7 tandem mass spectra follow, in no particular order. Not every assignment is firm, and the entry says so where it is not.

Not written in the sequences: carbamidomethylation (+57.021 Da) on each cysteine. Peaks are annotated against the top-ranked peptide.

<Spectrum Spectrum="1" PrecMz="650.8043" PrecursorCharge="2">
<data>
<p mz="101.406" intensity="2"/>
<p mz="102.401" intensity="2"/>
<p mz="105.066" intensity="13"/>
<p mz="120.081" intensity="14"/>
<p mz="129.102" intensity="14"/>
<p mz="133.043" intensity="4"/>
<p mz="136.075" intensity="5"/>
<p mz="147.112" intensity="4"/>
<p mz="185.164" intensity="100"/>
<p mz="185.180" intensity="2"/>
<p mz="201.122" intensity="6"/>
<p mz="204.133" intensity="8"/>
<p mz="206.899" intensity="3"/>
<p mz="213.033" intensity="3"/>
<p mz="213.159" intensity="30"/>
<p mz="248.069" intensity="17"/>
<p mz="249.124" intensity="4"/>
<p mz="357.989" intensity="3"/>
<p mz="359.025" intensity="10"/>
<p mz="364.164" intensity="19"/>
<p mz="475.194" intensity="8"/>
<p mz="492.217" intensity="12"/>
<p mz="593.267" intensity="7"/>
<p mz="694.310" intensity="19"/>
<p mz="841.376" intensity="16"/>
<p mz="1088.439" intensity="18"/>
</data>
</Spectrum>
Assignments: 185.164 a(2), 213.159 b(2), 694.310 y(6), 364.164 y(3), 1088.439 y(9), 248.069 int(SC), 841.376 y(7), 120.081 F immonium, 129.102 y(1)-H2O, 492.217 y(4), 475.194 y(4)-NH3, 204.133 y(2), 593.267 y(5), 201.122 int(IS), 133.043 C(cam) immonium, 147.112 y(1), 249.124 int(FT)
Best candidate: VISCFTTQCGK [almost certain, 99%]
Precursor error: -0.8 ppm
Order not shown by the fragments: V1-I2, S3-C4

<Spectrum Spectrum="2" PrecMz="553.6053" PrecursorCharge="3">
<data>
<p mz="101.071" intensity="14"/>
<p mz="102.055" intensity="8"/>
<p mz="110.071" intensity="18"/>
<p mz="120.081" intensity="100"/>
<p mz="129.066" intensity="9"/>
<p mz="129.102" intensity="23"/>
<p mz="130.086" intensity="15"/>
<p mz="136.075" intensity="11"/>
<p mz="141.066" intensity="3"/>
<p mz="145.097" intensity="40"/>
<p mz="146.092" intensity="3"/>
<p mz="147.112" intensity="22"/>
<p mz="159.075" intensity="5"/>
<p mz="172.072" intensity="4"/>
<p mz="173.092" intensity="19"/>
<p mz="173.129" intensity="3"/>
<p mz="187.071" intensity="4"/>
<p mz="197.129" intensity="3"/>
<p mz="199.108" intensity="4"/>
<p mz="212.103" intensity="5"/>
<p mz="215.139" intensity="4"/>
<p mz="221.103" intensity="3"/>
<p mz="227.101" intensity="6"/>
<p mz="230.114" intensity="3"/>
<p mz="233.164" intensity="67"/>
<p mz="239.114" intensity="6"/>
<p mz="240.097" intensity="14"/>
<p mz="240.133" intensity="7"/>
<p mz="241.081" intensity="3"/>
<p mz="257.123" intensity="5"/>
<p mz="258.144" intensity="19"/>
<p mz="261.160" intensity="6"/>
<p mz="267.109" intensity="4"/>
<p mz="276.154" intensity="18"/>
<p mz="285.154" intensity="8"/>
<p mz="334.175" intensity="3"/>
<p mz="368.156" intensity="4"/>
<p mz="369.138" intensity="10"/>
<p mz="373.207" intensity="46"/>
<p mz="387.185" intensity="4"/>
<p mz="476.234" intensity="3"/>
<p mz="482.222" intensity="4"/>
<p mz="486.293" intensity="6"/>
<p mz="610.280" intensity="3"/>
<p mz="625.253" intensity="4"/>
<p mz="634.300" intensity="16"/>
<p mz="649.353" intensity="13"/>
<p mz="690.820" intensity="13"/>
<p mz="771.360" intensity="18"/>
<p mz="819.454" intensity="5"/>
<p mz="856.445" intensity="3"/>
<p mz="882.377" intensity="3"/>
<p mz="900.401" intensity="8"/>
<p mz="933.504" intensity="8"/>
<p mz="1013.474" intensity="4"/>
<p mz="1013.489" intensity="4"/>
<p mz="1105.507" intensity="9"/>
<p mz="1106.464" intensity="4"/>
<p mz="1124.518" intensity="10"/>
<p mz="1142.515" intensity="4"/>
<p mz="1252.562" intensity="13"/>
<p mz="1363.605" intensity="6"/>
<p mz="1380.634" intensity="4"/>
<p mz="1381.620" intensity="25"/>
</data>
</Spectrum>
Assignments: 120.081 F immonium, 233.164 a(2), 1381.620 y(12)-NH3, 129.102 y(1)-H2O, 147.112 y(1), 258.144 y(2)-H2O, 771.360 y(7), 110.071 H immonium, 276.154 y(2), 634.300 y(6), 130.086 y(1)-NH3, 101.071 Q immonium, 690.820 y(12)-H2O 2+, 1252.562 y(11)-H2O, 1124.518 y(10)-H2O, 102.055 E immonium, 900.401 y(8), 261.160 b(2), 239.114 int(EH-CO), 212.103 int(ASA-H2O), 257.123 int(QQ), 159.075 int(AS), 1380.634 y(12)-H2O, 387.185 y(3)-H2O, 1013.489 y(9), 1142.515 y(10), 267.109 int(EH), 141.066 int(AS-H2O), 230.114 int(ASA), 476.234 y(4)
Best candidate: FIQQEIEHASAEEK [almost certain, 99%]
Precursor error: -0.4 ppm
Order not shown by the fragments: F1-I2, A9-S10, A11-E12

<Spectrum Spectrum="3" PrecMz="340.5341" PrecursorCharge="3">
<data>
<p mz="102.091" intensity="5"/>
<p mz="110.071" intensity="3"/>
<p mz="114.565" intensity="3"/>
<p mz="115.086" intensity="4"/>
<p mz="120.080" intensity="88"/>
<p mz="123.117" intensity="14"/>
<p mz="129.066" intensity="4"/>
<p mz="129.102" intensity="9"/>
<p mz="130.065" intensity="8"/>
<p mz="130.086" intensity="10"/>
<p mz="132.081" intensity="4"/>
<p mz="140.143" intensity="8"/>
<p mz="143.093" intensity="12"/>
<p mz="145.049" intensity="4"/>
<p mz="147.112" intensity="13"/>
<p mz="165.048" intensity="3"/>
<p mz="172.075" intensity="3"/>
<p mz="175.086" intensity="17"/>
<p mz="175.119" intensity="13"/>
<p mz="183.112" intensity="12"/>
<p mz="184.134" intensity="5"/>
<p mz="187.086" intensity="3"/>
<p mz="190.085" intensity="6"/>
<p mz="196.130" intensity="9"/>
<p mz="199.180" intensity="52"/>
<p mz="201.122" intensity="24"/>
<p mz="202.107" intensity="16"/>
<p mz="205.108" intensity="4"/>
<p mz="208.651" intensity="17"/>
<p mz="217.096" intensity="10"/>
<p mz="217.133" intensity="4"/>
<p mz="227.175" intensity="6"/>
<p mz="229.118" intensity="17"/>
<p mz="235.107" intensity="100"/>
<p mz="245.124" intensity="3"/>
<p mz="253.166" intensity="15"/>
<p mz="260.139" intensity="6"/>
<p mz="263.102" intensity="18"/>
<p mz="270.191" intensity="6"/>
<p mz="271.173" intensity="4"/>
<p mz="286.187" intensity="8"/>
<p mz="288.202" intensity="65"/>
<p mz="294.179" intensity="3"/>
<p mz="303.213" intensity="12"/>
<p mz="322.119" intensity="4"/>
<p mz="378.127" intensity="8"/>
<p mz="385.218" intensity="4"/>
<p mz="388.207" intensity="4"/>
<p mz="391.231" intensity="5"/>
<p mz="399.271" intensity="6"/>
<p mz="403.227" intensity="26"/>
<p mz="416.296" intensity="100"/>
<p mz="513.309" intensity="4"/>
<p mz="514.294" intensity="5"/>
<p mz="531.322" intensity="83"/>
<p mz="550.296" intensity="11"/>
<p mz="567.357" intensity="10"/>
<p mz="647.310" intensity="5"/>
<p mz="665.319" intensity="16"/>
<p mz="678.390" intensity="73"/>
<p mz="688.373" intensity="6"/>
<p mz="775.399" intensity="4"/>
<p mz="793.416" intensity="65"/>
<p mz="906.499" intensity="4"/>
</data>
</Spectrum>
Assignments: 235.107 int(DF-CO), 416.296 y(3), 120.080 F immonium, 531.322 y(4), 678.390 y(5), 793.416 y(6), 288.202 y(2), 199.180 a(2), 201.122 int(ID-CO), 263.102 int(DF), 208.651 y(3) 2+, 229.118 int(ID), 175.119 y(1), 378.127 int(DFD), 270.191 y(2)-H2O, 227.175 b(2), 399.271 y(3)-NH3, 514.294 y(4)-NH3, 513.309 y(4)-H2O, 388.207 y(6)-H2O 2+, 906.499 y(7), 775.399 y(6)-H2O, 271.173 y(2)-NH3
Best candidate: IIDFDKLR [about even, 40%]; else IIDDFKLR [less likely, 30%]; else something unlisted [less likely, 30%]

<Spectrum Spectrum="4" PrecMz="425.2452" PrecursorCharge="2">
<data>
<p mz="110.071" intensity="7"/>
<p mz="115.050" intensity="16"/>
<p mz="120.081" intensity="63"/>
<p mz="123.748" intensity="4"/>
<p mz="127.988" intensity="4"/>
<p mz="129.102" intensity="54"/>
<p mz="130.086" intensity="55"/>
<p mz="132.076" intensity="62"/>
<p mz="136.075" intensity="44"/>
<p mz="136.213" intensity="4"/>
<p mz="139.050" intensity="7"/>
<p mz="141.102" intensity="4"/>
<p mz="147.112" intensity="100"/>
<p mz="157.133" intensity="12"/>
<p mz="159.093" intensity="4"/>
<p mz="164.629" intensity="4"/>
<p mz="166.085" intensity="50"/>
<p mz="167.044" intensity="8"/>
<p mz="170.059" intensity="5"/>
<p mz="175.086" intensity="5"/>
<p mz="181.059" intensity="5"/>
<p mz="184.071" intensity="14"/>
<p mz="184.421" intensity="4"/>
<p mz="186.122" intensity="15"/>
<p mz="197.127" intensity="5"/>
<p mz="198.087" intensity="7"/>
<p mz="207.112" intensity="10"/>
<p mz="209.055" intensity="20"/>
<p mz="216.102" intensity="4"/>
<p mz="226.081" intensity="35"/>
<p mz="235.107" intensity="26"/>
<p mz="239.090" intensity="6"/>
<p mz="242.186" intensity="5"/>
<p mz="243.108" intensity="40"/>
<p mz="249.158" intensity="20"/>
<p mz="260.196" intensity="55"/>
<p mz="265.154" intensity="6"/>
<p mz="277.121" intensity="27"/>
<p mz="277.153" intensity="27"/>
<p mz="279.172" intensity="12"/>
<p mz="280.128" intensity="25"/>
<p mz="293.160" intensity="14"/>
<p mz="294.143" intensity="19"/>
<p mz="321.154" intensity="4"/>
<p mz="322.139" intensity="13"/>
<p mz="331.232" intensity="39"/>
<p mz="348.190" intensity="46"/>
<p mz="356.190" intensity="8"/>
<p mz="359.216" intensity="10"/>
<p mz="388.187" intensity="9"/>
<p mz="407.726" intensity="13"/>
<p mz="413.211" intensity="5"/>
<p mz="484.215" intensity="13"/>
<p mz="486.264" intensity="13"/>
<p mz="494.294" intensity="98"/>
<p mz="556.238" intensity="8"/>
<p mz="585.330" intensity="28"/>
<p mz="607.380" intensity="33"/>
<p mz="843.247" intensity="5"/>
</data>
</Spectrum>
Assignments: 147.112 y(1), 494.294 y(4), 260.196 y(2), 130.086 y(1)-NH3, 129.102 y(1)-H2O, 348.190 int(IYA), 136.075 Y immonium, 243.108 b(2), 331.232 y(3), 226.081 b(2)-NH3, 607.380 y(5), 277.153 int(IY), 235.107 int(YA), 249.158 int(IY-CO), 207.112 int(YA-CO), 356.190 b(3), 242.186 y(2)-H2O
Best candidate: NQIYAIK [highly likely, 95%]
Precursor error: +0.3 ppm
Order not shown by the fragments: N1-Q2

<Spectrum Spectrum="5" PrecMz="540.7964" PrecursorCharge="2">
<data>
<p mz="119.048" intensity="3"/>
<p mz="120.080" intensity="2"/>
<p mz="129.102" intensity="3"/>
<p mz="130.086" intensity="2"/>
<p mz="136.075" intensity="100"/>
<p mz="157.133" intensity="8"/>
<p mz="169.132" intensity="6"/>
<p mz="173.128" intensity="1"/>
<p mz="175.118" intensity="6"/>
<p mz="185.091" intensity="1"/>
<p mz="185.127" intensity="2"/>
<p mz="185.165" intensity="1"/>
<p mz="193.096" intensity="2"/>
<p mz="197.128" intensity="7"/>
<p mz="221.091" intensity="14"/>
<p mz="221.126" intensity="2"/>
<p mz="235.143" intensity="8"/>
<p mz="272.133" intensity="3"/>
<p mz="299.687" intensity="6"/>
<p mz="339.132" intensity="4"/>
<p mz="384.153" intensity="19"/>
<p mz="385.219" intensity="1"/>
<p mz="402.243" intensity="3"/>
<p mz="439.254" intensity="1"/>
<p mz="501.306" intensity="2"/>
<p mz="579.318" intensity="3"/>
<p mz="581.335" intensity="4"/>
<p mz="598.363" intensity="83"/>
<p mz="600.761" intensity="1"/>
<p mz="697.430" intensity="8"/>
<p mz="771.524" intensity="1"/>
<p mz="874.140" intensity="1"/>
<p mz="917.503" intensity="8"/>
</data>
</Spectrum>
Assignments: 136.075 Y immonium, 598.363 y(5), 384.153 b(3), 221.091 b(2), 697.430 y(6), 197.128 int(VP), 299.687 y(5) 2+, 175.118 y(1), 169.132 int(VP-CO), 581.335 y(5)-NH3, 272.133 y(2)-NH3, 402.243 y(3), 193.096 a(2), 501.306 y(4), 385.219 y(3)-NH3
Best candidate: YGYVPVINR [almost certain, 99%]
Precursor error: +1.7 ppm
Order not shown by the fragments: Y1-G2, I7-N8

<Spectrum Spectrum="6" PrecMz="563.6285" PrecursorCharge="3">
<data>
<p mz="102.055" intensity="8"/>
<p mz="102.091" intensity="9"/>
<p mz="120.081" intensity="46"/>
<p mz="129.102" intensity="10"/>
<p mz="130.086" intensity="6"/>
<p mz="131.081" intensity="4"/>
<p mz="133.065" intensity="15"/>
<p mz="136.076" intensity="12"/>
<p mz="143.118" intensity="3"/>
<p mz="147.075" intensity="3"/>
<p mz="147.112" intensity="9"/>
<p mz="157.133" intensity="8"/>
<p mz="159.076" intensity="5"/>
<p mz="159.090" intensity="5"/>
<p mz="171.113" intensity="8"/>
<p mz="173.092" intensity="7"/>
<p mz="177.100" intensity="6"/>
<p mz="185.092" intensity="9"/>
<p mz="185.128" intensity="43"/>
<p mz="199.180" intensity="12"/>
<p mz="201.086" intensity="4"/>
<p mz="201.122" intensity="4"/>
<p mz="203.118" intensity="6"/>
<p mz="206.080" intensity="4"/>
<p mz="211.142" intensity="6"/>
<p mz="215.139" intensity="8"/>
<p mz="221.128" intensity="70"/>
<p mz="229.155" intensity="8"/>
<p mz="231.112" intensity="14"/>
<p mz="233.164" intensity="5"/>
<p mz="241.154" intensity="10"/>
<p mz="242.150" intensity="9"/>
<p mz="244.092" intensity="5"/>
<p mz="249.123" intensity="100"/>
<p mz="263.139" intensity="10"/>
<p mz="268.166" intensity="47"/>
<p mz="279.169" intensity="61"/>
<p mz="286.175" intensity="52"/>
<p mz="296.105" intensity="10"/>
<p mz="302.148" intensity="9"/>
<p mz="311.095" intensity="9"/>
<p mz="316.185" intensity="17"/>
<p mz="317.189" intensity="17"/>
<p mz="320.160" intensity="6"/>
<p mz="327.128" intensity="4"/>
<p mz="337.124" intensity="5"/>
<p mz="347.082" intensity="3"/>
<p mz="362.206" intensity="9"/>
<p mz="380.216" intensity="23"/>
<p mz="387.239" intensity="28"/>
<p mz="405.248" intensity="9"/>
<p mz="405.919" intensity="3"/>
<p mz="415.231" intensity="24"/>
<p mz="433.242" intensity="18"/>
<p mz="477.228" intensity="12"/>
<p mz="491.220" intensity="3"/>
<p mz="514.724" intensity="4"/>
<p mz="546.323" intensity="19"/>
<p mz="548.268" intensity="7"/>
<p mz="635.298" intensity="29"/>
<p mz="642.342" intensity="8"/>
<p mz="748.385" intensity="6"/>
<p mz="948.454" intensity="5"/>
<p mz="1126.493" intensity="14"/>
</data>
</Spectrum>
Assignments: 635.298 y(6), 477.228 y(4), 199.180 a(2), 129.102 y(1)-H2O, 147.112 y(1), 642.342 b(6), 102.055 E immonium, 548.268 y(5), 130.086 y(1)-NH3, 748.385 y(7), 948.454 y(9)
Best candidate: LLTDQAVAELSASNEK [highly likely, 90%]
Precursor error: +0.5 ppm
Order not shown by the fragments: L1-A6, A8-E9, S13-E15

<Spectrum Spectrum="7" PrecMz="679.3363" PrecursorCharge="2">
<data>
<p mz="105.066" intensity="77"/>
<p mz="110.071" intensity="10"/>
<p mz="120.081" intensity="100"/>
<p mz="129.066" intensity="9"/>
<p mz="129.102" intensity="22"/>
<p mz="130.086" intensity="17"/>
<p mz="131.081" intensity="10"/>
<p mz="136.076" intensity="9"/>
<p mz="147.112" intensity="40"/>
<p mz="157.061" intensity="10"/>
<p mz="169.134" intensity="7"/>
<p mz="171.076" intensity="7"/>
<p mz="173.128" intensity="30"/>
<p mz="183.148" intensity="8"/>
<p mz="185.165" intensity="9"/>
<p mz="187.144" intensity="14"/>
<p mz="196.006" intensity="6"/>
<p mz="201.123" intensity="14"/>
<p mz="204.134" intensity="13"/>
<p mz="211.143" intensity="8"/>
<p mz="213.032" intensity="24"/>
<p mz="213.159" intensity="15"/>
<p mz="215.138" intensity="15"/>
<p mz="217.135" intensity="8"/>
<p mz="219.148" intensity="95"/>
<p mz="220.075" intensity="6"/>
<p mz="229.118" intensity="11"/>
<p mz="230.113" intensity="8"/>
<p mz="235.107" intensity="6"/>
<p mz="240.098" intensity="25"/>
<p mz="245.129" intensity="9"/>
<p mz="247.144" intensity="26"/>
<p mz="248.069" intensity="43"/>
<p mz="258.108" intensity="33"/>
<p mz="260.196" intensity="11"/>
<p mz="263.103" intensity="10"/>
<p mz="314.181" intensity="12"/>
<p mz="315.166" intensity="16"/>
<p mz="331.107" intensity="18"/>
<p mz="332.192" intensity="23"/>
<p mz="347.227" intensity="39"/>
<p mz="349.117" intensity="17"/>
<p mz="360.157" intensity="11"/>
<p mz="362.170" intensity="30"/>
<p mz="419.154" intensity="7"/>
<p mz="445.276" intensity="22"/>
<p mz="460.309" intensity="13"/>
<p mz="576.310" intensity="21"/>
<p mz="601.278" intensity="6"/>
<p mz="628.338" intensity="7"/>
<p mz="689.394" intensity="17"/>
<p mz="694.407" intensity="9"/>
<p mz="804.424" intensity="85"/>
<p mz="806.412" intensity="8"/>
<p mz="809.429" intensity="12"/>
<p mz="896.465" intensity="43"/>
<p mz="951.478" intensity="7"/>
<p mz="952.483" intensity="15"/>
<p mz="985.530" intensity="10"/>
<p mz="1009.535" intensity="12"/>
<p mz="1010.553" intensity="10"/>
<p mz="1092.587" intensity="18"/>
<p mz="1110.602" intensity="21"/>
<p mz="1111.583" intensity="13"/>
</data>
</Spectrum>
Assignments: 120.081 F immonium, 896.465 y(8), 248.069 b(2), 147.112 y(1), 347.227 y(3), 129.102 y(1)-H2O, 1110.602 y(10), 331.107 b(3)-H2O, 1092.587 y(10)-H2O, 349.117 b(3), 130.086 y(1)-NH3, 460.309 y(4), 809.429 y(7), 260.196 y(2), 694.407 y(6), 220.075 a(2)
Best candidate: SCTLSDSFISIK [almost certain, 99%]
Precursor error: -1.1 ppm
Order not shown by the fragments: S1-C2, S7-F8

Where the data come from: The sample was prepared from Saccharomycopsis capsularis. The study tests whether the conserved tRNA-Leu(CAG) gene in Saccharomycopsis yeasts leads to leucine translation of CUG codons, which are normally read as serine. This dataset holds proteomics of wild-type S. capsularis grown vegetatively on YPD agar, measured as whole cell lysates or pseudo-fractions. Digestion was done with trypsin. The data come from Q Exactive. These are deconvoluted peaks, so an ion of higher charge, the precursor included, can appear at its 1+ m/z.